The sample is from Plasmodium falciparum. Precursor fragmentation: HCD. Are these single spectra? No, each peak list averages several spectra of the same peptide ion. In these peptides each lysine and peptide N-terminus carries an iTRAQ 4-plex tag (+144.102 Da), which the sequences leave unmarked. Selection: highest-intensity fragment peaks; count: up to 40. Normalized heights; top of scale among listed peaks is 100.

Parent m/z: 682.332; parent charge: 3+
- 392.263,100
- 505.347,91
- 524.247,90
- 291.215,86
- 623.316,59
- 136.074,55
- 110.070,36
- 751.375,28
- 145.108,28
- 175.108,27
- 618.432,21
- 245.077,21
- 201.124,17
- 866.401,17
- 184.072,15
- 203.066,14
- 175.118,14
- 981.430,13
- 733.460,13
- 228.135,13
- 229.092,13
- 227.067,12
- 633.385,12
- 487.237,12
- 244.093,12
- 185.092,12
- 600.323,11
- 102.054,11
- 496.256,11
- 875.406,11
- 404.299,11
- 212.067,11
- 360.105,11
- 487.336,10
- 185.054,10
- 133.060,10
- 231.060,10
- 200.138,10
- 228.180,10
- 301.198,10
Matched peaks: 291.215 is y(1) +K; 392.263 is y(2) +T; 505.347 is y(3) +L; 618.432 is y(4) +I; 733.460 is y(5) +D; 524.247 is b(3) +SYE; 623.316 is b(4) +V; 751.375 is b(5) +Q; 866.401 is b(6) +D; 981.430 is b(7) +D; 487.336 is y(3)-H2O; 496.256 is a(3); 185.054 is int. DS-H2O; 200.138 is int. VQ-CO; 203.066 is int. DS; 227.067 is int. DE-H2O; 228.135 is int. VQ; 231.060 is int. DD; 244.093 is int. QD; 245.077 is int. DE; 360.105 is int. DED; 102.054 is imm E; 136.074 is imm Y; 145.108 is whole tag
Top candidate: SYEVQDDSDEDILTK
Estimated confidence: very strong
Molecular formula: C81[13C]6H137N19[15N]2O35
Share of listed intensity explained: 76%
Cleavages seen: 10 of 14
Stretches of unproven order: S1-E3, S8-E10